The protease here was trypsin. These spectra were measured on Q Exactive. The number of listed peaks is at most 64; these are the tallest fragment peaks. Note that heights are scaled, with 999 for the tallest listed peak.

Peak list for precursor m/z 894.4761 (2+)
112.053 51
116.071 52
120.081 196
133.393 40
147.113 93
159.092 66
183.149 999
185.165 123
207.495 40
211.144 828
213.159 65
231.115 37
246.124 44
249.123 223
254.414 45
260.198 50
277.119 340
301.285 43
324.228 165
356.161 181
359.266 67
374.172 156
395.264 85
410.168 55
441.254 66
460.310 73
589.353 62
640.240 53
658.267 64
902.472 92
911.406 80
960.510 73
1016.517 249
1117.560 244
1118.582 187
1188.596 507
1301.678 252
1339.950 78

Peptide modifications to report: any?
None to report.

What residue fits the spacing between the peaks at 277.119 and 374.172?
Gap 97.053: proline (P), residue mass 97.053.

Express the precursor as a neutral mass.
1786.938 Da, where the mass equals 2 times (m/z − 1.00728).

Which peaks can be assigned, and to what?
immonium F 120.081
y1 147.113
internal PI-28 183.149
internal VL-28 185.165
internal PI 211.144
internal VL 213.159
a2 249.123
y2 260.198
b2 277.119
internal PII 324.228
b3-18 356.161
y3 359.266
b3 374.172
internal PIIA 395.264
y4 460.310
y5 589.353
y8 902.472
y10 1016.517
y11 1117.560
y12 1188.596
y13 1301.678

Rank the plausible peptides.
1) EFPIIATGGPTDETVLK | 99%

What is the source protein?
Hydrolase (TPE_0886, S5ZLC7, Treponema pedis), residues 179 to 195.